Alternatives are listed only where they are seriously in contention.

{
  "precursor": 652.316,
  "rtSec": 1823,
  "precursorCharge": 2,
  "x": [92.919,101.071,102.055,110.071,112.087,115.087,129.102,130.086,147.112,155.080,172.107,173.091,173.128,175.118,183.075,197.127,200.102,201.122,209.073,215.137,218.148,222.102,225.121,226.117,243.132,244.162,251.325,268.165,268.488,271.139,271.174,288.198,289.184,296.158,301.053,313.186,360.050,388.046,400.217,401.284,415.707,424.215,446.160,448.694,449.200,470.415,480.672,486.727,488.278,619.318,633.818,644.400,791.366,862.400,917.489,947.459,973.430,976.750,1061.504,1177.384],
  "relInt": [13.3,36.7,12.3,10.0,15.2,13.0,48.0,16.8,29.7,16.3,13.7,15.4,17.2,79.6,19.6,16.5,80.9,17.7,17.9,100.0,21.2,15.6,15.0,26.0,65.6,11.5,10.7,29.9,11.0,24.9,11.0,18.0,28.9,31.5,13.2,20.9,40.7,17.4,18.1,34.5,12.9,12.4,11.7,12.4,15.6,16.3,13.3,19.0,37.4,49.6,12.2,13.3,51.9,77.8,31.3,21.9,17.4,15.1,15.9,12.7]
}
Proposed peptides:
1) ELAQAGN(+0.98)MAQAAK, probability 98%
Modifications: deamidation on N7
Theoretical neutral mass: 1302.6238 Da
Explained intensity: 56%
Bond coverage: 8 of 12
Species: Nitrospira moscoviensis
Ions assigned: 101.07 (imm(Q)) | 102.06 (a(1)) | 129.10 (y(1)-H2O) | 130.09 (y(1)-NH3) | 147.11 (y(1)) | 172.11 (AQ-CO internal) | 200.10 (AQ internal) | 201.12 (y(2)-NH3) | 215.14 (a(2)) | 218.15 (y(2)) | 225.12 (b(2)-H2O) | 243.13 (b(2)) | 271.14 (AQA internal) | 271.17 (y(3)-H2O) | 289.18 (y(3)) | 296.16 (b(3)-H2O) | 313.19 (LAQ internal) | 400.22 (y(4)-NH3) | 424.22 (b(4)-H2O) | 488.28 (y(5)) | 619.32 (y(6)) | 791.37 (y(8)) | 862.40 (y(9)) | 973.43 (y(10)-NH3) | 1061.50 (y(11))

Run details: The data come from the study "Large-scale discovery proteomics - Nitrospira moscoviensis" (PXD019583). The biological source of the sample is Nitrospira moscoviensis. Recorded for this sample: run type: fraction series; strain: M-1; genome: NZ_CP011801.1; material: cells; medium: NOB mineral salts medium with nitrite; setting: membrane bioreactor, steady state; extract: soluble protein fraction, high pH reversed-phase fractionated; fraction: high pH fraction 2. Digestion protease: trypsin. Instrument: Q Exactive.